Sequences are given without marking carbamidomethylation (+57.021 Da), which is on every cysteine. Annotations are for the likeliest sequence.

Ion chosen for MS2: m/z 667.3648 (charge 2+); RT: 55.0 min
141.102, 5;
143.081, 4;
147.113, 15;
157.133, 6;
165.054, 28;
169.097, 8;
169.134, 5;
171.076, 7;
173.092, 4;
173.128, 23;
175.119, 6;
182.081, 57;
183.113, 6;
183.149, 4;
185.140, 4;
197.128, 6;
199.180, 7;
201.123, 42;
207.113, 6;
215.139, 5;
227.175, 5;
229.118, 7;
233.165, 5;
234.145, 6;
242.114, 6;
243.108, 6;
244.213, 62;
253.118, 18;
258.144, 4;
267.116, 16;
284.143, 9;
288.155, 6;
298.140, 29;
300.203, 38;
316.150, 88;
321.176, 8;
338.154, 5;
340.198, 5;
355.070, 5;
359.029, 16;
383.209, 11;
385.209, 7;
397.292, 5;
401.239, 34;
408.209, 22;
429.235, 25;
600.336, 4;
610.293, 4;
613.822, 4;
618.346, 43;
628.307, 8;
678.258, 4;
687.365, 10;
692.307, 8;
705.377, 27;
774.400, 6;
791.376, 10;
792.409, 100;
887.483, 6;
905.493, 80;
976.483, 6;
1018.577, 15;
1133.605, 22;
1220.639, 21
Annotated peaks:
147.11: y1
234.15: y2
321.18: y3
408.21: y4
618.35: y6
705.38: y7
792.41: y8
905.49: y9
1018.58: y10
1133.61: y11
1220.64: y12
201.12: b2
316.15: b3
429.24: b4
600.34: y6-H2O
687.37: y7-H2O
774.40: y8-H2O
887.48: y9-H2O
183.11: b2-H2O
298.14: b3-H2O
173.13: a2
288.16: a3
401.24: a4
199.18: int II-CO
227.18: int II
229.12: int DI
385.21: int ISSP
Proposed peptide: ISDIISSPISSSK
ID confidence: 0.99
Alternatives: none
Mods: none
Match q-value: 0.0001
From protein: SEC-24 protein, putative (EHI_148630, A0A8U0WPP6)
Position in protein: 368-380
Protein's organism: Entamoeba histolytica
Neutral mass: 1332.715 Da
Order not shown by the fragments: P8-I9

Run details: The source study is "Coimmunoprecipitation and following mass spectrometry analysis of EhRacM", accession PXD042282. The sample originates from Entamoeba histolytica HM-1:IMSS. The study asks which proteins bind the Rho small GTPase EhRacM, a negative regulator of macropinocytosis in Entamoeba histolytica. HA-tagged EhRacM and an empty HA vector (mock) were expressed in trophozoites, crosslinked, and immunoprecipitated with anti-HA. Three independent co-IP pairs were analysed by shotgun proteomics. The sample: strain: HM-1:IMSS; material: trophozoites; genotype: empty vector (pEhEx-HA mock); treatment: DSP crosslinking; medium: BIS medium; extract: anti-HA co-immunoprecipitation eluate. Digested with trypsin. What were the spectra measured on? Orbitrap Fusion Lumos.